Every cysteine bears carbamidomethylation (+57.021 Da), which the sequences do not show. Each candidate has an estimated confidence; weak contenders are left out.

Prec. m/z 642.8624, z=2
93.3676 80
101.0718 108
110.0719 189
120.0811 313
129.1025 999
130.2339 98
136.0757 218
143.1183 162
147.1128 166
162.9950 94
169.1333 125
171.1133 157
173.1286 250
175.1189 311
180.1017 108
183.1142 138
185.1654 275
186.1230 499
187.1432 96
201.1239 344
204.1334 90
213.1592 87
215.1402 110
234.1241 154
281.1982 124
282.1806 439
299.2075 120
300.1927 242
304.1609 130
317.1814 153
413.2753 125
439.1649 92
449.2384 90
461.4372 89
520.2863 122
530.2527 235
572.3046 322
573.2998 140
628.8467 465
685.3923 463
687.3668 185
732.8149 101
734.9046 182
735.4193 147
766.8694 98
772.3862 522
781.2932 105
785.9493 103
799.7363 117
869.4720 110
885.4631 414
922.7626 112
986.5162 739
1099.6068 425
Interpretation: GKLTIEIPEER
Estimated probability: 0.99
Modifications: none; Theoretical neutral mass: 1283.7085 Da; Intensity explained: 33%; Bonds covered: 7 of 10; Protein: Uncharacterized protein (ANACAC_01344, B0MCQ2); Location: 11-21; Species: Anaerostipes caccae; Observed mass: 1283.710 Da
Fragment annotation: 175.1189 y1; 186.1230 b2; 281.1982 b3-H2O; 282.1806 b3-NH3; 299.2075 b3; 304.1609 y2; 530.2527 y4; 772.3862 y6; 885.4631 y7; 986.5162 y8; 1099.6068 y9

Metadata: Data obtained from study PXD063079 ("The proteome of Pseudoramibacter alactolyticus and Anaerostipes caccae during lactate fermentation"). Organisms in this study: Anaerostipes caccae and Pseudoramibacter alactolyticus. Sample details: material: cells; time: mid-exponential phase. Enzyme: trypsin. Data were collected with HCD fragmentation on Q Exactive.